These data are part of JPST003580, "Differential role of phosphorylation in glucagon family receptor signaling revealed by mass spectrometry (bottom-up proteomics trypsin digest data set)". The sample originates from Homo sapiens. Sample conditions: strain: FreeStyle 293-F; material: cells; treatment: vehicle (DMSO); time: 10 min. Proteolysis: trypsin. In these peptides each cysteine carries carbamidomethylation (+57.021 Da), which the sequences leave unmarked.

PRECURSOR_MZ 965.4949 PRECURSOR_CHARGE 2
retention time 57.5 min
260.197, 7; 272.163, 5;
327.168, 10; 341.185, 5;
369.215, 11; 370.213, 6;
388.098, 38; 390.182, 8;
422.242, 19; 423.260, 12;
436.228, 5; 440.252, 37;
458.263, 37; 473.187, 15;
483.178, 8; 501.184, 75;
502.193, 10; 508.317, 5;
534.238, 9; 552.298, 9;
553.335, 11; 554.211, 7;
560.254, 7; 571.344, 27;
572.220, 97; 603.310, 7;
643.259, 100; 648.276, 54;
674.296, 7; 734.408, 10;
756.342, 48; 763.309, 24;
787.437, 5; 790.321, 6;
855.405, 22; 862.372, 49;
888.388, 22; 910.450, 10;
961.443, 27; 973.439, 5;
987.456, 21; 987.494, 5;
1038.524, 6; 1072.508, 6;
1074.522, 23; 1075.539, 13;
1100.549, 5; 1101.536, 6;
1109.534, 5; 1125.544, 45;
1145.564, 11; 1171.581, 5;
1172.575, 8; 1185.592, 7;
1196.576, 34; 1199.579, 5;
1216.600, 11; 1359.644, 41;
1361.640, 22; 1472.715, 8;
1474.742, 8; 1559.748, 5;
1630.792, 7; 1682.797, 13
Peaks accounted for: {"y2 +LK": 260.197, "y3 +Y": 423.260, "y4 +E": 552.298, "y7 +TEQ": 910.450, "y8 +Q": 1038.524, "y9 +S": 1125.544, "y10 +A": 1196.576, "y11 +Y": 1359.644, "y12 +I": 1472.715, "y14 +SA": 1630.792, "b5": 458.263, "b6 +I": 571.344, "b7 +Y": 734.408, "b4-H2O": 369.215, "b5-H2O": 440.252, "b6-H2O": 553.335, "b8-H2O": 787.437, "b13-NH3": 1361.640, "internal LSA": 272.163}
Proposed sequence: SVLSAIYASQTEQEYLK
Confidence: near certain
Alternative assignments: n/a
Elemental formula: C86H136N20O30
Calculated mass: 1928.9731 Da
Precursor mass error: +1.1 ppm
Intensity explained: 29%
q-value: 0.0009
From protein: Protein SAAL1 (SAAL1, Q96ER3)
Position in protein: 328-344
Neutral mass: 1928.975 Da
Cleavage: one end was not made by the enzyme
Order not shown by the fragments: S1-L3, S4-A5, T11-Q13, L16-K17